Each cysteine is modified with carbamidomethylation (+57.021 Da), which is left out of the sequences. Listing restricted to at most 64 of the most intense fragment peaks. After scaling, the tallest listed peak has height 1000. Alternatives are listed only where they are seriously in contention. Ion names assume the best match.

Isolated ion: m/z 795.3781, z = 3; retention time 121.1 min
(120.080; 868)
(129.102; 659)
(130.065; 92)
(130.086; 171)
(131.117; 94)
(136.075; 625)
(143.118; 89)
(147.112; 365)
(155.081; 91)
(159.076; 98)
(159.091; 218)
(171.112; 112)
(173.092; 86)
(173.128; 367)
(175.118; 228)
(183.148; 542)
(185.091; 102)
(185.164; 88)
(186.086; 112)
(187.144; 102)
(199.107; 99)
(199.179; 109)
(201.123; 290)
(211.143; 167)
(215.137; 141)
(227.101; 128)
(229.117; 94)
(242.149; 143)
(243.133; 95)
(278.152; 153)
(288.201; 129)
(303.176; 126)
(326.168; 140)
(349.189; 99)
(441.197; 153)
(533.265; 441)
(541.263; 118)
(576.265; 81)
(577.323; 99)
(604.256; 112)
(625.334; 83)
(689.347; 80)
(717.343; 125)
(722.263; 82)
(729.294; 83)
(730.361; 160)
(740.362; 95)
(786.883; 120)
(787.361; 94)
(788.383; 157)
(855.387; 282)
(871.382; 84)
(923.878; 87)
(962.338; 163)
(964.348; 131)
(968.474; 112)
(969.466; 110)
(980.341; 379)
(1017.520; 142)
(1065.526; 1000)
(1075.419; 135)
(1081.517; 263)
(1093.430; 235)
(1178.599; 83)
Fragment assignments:
- 1065.53: y9
- 129.10: y1-H2O
- 136.08: immonium Y
- 183.15: int(LP-CO)
- 533.27: y9 2+
- 980.34: b9
- 173.13: a2
- 147.11: y1
- 201.12: b2
- 855.39: y7
- 1093.43: b10
- 130.09: y1-NH3
- 211.14: int(LP)
- 962.34: b9-H2O
- 441.20: int(PIDD)
- 278.15: y2
- 215.14: int(EL-CO)
- 326.17: int(PID)
- 1075.42: b10-H2O
- 717.34: int(PIDDYL)
- 171.11: int(LG)
- 968.47: y8
- 604.26: int(PIDDY)
- 349.19: y3
- 740.36: y6
- 243.13: int(EL)
- 229.12: int(ID)
- 143.12: int(LG-CO)
- 625.33: y5
- 1178.60: y10
- 722.26: b7
Candidate peptides: {"SLGDM[Oxidation]SDEELLLPIDDYLAMK": 0.99}
Molecular formula: C103H166N22O38S2
Mass error: -2.1 ppm
Share of listed intensity explained: 62%
Bonds covered: 13 of 20
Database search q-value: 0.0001
Measured neutral mass: 2383.112 Da

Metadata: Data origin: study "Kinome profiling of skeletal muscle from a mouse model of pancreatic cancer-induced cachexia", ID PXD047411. Organism of origin: Mus musculus. Sample details: strain: C57BL/6J; material: quadriceps muscle; extract: multiplexed kinase inhibitor bead enrichment. Digestion of the proteins employed trypsin. These are HCD spectra acquired on Q Exactive HF.